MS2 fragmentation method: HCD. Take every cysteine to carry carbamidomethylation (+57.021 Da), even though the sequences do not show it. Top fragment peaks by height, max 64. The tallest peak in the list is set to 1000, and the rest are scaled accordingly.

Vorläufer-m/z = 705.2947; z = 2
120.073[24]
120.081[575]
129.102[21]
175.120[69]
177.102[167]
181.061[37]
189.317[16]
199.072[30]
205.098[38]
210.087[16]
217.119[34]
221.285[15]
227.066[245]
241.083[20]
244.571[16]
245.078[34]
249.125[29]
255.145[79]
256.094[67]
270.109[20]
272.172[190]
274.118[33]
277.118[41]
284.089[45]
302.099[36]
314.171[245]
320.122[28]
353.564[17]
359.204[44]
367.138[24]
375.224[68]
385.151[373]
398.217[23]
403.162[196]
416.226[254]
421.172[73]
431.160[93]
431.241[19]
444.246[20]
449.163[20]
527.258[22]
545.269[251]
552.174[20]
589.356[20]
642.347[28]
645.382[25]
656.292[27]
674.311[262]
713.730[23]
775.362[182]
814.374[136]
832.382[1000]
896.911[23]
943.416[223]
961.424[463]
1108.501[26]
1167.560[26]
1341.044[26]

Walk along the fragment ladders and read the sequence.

The precursor at m/z 705.2947, charge 2+, has a neutral mass of 1408.575 Da.

From a start of water plus a proton (19.018), the y ions read from the C-terminal end:
y1 175.120: +156.102 = R
y2 272.172: +97.052 = P
y3 359.204: +87.032 = S
y4 416.226: +57.022 = G
y5 545.269: +129.043 = E
y6 674.311: +129.042 = E
y7 775.362: +101.051 = T
y8 832.382: +57.020 = G
y9 961.424: +129.042 = E
y10 1108.501: +147.077 = F
Last y ion to whole peptide (MH+): 301.08 = a stretch of undetermined residues

With a proton (1.007) as the starting point, the b ladder from the N-terminus reads:
b2 245.078: +244.071 = a mass that would fit D + E, or M(+15.99) + P
b3 302.099: +57.021 = G
b4 449.163: +147.064 = F

Partial sequence: [244.071]GFEGTEEGSPR.

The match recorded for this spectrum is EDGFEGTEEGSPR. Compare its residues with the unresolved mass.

- ED: calculated 244.070, observed 244.071
Whole peptide: calculated 1408.574 Da, measured 1408.575.

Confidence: secure, 99%
Explained peaks: {"imm(F)": 120.081, "y_1": 175.120, "GF-CO internal": 177.102, "GF internal": 205.098, "b_2-H2O": 227.066, "b_2": 245.078, "FE-CO internal": 249.125, "y_2-NH3": 255.145, "y_2": 272.172, "FE internal": 277.118, "b_3-H2O": 284.089, "b_3": 302.099, "DGF internal": 320.122, "y_3": 359.204, "y_4-H2O": 398.217, "y_4": 416.226, "a_4": 421.172, "b_4-H2O": 431.160, "b_4": 449.163, "y_5-H2O": 527.258, "y_5": 545.269, "y_6": 674.311, "y_7": 775.362, "y_8-H2O": 814.374, "y_8": 832.382, "y_9-H2O": 943.416, "y_9": 961.424, "y_10": 1108.501}